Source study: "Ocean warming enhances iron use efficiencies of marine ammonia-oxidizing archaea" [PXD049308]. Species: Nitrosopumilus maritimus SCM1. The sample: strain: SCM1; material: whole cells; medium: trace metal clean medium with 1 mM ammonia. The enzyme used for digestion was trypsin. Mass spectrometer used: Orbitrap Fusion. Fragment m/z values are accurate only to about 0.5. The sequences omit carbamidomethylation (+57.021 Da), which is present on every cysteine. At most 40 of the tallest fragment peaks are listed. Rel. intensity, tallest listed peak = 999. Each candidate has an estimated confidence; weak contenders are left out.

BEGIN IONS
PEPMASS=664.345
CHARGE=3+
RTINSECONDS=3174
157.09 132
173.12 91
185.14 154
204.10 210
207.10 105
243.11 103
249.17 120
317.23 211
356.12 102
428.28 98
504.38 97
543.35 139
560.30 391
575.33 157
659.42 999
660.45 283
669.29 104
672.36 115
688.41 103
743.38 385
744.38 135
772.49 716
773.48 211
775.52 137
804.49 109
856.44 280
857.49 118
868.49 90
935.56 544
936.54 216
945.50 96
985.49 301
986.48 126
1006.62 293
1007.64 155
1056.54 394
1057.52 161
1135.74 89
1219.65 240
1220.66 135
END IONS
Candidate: GMKPEEALEAYIVNELGK
Match confidence: 99%
Alternatives: n/a
Modifications: none
Chemical formula: C88H143N21O29S
Calculated monoisotopic mass: 1990.0081 Da
Matched intensity: 75%
Source protein: Multifunctional fusion protein (rpo1C, A9A460)
Protein's organism: Nitrosopumilus maritimus
Observed mass: 1990.013 Da
Stretches of unproven order: G1-E6, N14-L16, G17-K18
Ion assignments:
204.10	y(2)
317.23	y(3) or b(3)
428.28	y(4)-H2O
543.35	b(5) or y(5)-NH3
560.30	y(5)
659.42	y(6)
672.36	b(6)
743.38	b(7)
744.38	b(7) M+1
772.49	y(7)
856.44	b(8)
857.49	b(8) M+1
935.56	y(8)
936.54	y(8) M+1
985.49	b(9)
986.48	b(9) M+1
1006.62	y(9)
1007.64	y(9) M+1
1056.54	b(10)
1057.52	b(10) M+1
1135.74	y(10)
1219.65	b(11)
1220.66	b(11) M+1